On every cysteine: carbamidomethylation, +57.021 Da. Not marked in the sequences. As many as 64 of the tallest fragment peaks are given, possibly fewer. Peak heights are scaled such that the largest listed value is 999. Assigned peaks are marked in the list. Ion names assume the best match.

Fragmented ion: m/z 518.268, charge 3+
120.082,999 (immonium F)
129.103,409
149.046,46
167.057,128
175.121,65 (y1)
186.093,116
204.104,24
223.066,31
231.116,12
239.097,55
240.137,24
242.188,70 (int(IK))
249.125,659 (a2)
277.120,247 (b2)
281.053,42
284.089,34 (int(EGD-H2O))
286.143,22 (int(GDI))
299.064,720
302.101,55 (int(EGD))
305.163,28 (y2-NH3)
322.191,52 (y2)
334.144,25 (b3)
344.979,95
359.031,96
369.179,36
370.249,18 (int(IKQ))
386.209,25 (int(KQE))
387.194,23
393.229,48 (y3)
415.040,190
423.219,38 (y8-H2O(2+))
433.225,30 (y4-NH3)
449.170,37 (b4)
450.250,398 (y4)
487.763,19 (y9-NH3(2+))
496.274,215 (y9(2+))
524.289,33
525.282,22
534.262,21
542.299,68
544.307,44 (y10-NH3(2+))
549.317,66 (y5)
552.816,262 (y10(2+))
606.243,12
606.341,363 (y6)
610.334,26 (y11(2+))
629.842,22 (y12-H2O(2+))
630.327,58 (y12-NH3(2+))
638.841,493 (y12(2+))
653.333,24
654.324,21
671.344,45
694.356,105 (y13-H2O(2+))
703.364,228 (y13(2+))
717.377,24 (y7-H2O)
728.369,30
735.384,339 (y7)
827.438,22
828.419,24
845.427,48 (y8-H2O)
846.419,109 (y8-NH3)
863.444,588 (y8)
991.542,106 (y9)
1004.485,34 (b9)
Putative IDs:
  FEGDIKQEGVGAFR, very strong, 99%
Bonds covered: 13 of 13; Taxon: Homo sapiens; Neutral mass: 1551.782 Da; Residues whose order the peaks leave open: none

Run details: Taxonomy: Homo sapiens. The proteins were cleaved with trypsin. Fragmentation was carried out by HCD.